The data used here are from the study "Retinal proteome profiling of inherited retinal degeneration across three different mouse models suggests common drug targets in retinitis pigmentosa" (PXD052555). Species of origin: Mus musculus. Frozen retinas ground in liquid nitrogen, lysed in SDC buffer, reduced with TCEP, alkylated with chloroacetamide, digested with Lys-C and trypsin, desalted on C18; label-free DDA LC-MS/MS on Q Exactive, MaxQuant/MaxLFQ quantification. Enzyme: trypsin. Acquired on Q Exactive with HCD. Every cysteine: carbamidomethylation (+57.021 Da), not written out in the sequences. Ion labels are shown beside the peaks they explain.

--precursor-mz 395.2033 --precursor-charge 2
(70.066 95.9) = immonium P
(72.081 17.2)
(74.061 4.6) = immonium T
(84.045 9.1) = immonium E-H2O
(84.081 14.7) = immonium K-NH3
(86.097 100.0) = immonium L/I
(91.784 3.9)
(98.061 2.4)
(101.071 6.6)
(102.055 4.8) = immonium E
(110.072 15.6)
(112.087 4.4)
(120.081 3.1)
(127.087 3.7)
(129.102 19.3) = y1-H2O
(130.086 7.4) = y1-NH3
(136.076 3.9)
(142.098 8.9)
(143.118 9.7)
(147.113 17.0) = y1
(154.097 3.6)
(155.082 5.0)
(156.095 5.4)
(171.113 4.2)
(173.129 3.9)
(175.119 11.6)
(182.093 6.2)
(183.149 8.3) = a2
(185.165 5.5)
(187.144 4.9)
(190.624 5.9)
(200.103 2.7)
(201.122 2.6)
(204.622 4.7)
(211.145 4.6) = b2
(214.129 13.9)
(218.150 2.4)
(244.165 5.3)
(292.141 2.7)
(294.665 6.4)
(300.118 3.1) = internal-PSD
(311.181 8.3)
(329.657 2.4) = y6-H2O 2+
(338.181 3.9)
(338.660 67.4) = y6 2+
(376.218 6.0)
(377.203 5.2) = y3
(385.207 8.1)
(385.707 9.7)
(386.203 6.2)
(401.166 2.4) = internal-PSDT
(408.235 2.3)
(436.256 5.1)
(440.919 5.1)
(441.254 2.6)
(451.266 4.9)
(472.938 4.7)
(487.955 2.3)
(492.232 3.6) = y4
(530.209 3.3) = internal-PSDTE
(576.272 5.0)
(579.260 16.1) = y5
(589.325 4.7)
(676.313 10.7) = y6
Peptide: LPSDTEK
Confidence in the match: confident
Not ruled out: none found
PTMs: none; Formula: C33H56N8O14; Calculated monoisotopic mass: 788.3916 Da; Mass error: +0.6 ppm; Backbone bonds with an ion: 5 of 6; Protein match: Reticulon-4 (Rtn4, Q99P72); Protein positions: 951-957; Neutral mass: 788.392 Da